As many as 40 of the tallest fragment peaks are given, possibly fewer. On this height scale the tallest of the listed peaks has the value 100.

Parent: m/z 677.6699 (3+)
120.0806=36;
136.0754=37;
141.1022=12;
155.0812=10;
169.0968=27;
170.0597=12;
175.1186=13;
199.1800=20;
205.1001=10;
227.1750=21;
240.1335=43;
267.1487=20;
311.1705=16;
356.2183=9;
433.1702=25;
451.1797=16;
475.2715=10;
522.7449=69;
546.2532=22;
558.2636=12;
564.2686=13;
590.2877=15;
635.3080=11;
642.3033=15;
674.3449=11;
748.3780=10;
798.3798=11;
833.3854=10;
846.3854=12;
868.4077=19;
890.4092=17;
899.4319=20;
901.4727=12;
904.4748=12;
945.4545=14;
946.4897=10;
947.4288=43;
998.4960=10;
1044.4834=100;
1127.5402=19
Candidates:
1. ADYTIIAPAAPGGGWDQTAR (99%)
PTMs: none
Chemical formula: C90H135N25O29
Theoretical neutral mass: 2029.9858 Da
Error: +1.0 ppm
Explained intensity: 69%
Precursor neutral mass: 2029.988 Da
Peptide ends: one end was not made by the enzyme
Residues whose order the peaks leave open: A1-T4, I6-A7, P8-A9, G14-W15, D16-A19
Fragment ions: 175.1186 is y1, 590.2877 is y5, 833.3854 is y7, 890.4092 is y8, 947.4288 is y9, 1044.4834 is y10, 522.7449 is y10++, 558.2636 is y11++, 642.3033 is y13++, 451.1797 is b4, 564.2686 is b5, 748.3780 is b7, 433.1702 is b4-H2O, 546.2532 is b5-H2O, 141.1022 is int AP-CO, 155.0812 is int PG, 169.0968 is int AP, 199.1800 is int II-CO, 227.1750 is int II, 240.1335 is int APA, 311.1705 is int APAA, 136.0754 is imm Y

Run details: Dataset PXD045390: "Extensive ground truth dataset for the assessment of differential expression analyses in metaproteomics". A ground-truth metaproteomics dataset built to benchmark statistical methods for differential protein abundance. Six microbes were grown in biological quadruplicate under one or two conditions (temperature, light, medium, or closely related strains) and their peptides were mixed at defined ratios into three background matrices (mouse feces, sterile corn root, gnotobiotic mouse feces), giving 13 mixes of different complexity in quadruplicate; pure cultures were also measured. The digestion used trypsin. For these measurements the instrument was Orbitrap Exploris 480 and fragmentation was done by HCD.